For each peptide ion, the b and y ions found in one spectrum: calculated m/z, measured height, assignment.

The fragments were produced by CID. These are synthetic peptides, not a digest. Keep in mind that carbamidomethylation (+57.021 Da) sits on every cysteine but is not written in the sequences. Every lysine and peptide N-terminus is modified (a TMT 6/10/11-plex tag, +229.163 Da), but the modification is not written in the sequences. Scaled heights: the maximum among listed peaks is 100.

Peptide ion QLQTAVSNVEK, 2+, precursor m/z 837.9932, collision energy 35
358.229|50.0 = b(1); 376.276|49.0 = y(1); 471.313|38.0 = b(2); 488.287|5.0 = y(7)++
505.318|36.0 = y(2); 599.371|52.0 = b(3); 604.387|19.0 = y(3); 700.419|40.0 = b(4)
718.430|22.0 = y(4); 771.456|59.0 = b(5); 805.462|100.0 = y(5); 870.525|66.0 = b(6)
904.530|48.0 = y(6); 957.557|20.0 = b(7); 975.567|45.0 = y(7); 1071.600|15.0 = b(8)
1076.615|64.0 = y(8); 1170.668|26.0 = b(9); 1204.673|41.0 = y(9); 1299.711|48.0 = b(10)
1317.758|58.0 = y(10)

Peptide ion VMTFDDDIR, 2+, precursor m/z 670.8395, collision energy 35
288.203|76.0 = y(2); 329.239|4.0 = b(1); 403.230|8.0 = y(3); 460.279|3.0 = b(2)
518.257|12.0 = y(4); 561.327|2.0 = b(3); 708.395|2.0 = b(4); 780.352|1.0 = y(6)
823.422|19.0 = b(5); 881.400|2.0 = y(7); 938.449|12.0 = b(6); 1012.440|5.0 = y(8)
1053.476|100.0 = b(7); 1166.560|3.0 = b(8)

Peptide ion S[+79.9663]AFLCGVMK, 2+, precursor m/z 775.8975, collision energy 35
332.207|2.0 = y(4)++; 376.276|100.0 = y(1); 397.169|29.0 = b(1); 412.222|24.0 = y(5)++
468.206|6.0 = b(2); 507.316|85.0 = y(2); 542.298|4.0 = y(7)++; 577.817|9.0 = y(8)++
606.385|19.0 = y(3); 615.274|46.0 = b(3); 663.406|74.0 = y(4); 823.437|73.0 = y(5)
888.389|21.0 = b(5); 936.521|60.0 = y(6); 945.410|7.0 = b(6); 1044.479|36.0 = b(7)
1083.589|52.0 = y(7); 1154.626|66.0 = y(8); 1175.519|35.0 = b(8)